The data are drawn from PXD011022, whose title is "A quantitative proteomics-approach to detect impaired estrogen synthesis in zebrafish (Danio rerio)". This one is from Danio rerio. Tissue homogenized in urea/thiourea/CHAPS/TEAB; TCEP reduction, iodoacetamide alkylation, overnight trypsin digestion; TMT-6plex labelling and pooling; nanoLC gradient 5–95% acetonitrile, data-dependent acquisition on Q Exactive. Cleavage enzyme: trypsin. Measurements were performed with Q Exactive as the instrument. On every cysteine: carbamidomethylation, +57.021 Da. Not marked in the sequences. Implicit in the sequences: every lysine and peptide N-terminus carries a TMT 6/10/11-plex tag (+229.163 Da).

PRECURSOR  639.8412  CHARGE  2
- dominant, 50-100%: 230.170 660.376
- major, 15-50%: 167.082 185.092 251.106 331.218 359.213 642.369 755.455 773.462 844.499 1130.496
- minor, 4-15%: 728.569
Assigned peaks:
ion	m/z
y2 +TM	251.11
b1 +E	359.21
b4 +ITS	660.38
b5 +L	773.46
b6 +A	844.50
b4-H2O	642.37
b5-H2O	755.46
a1	331.22
internal PS-H2O	167.08
internal PS	185.09
tag ion	230.17
Plausible peptides:
1. EITSLAPSTM - high, 99%
Theoretical neutral mass: 1277.6740 Da
Intensity explained: 92%
Bonds covered: 5 of 9
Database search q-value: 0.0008
Order not shown by the fragments: I2-S4, P7-S8, T9-M10